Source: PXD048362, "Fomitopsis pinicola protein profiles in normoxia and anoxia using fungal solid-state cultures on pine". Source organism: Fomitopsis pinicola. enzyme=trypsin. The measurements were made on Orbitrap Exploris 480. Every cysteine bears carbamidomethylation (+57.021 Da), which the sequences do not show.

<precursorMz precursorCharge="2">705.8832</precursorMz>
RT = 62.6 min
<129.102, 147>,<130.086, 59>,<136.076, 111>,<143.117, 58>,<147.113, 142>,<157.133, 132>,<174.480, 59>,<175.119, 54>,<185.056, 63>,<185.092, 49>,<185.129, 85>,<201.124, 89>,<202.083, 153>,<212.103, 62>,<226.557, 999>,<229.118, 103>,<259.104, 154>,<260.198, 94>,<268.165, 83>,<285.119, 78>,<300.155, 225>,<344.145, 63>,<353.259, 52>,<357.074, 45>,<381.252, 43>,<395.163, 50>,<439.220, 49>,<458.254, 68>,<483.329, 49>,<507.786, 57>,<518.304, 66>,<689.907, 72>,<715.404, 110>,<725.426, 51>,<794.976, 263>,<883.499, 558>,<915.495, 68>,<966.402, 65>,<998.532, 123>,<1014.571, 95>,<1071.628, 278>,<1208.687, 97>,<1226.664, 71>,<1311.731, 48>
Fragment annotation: a2 157.133, y1 175.119, b2 185.129, b3 300.155, int. DLD 344.145, y7 715.404, y9 883.499, y10 998.532
Proposed sequence: ALDLDPASPTALAR
Chance of being right: 0.90
Other contenders: none in contention
Precursor mass error: +0.3 ppm; Matched intensity: 25%; Source protein: Carboxylic ester hydrolase (FOMPIDRAFT_1131047, S8DU50); Location: 264-277; Measured neutral mass: 1409.752 Da